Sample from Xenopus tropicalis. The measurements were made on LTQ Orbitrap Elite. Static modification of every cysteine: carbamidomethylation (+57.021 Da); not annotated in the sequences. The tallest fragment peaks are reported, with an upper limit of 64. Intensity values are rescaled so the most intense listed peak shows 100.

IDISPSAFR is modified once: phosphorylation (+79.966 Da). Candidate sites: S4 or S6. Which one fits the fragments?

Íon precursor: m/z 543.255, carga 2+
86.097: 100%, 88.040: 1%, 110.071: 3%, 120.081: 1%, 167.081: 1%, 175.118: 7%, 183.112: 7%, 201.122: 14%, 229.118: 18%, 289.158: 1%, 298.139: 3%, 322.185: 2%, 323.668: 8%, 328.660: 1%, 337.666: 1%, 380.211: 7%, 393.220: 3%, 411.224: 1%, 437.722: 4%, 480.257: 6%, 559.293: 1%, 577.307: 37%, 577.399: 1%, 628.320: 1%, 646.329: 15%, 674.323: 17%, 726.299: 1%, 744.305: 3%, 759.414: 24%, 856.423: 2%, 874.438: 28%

IDIS(+79.97)PSAFR, with S4 as the site. The modification must be on S4, not on S6, to fit y5 2+ at 289.158, y4 at 480.257 and y5 at 577.307.

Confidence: confident, 99%
Interpreted peaks: 86.097 [immonium L/I], 577.307 [y5], 874.438 [y8-H3PO4], 759.414 [y7-H3PO4], 229.118 [b2], 646.329 [y6-H3PO4], 201.122 [a2], 323.668 [y6-H3PO4 2+], 380.211 [y7-H3PO4 2+], 175.118 [y1], 480.257 [y4], 437.722 [y8-H3PO4 2+], 393.220 [y3], 744.305 [y6], 322.185 [y2], 88.040 [immonium D], 559.293 [y5-H2O], 411.224 [b4-H3PO4], 120.081 [immonium F], 726.299 [y6-H2O], 289.158 [y5 2+]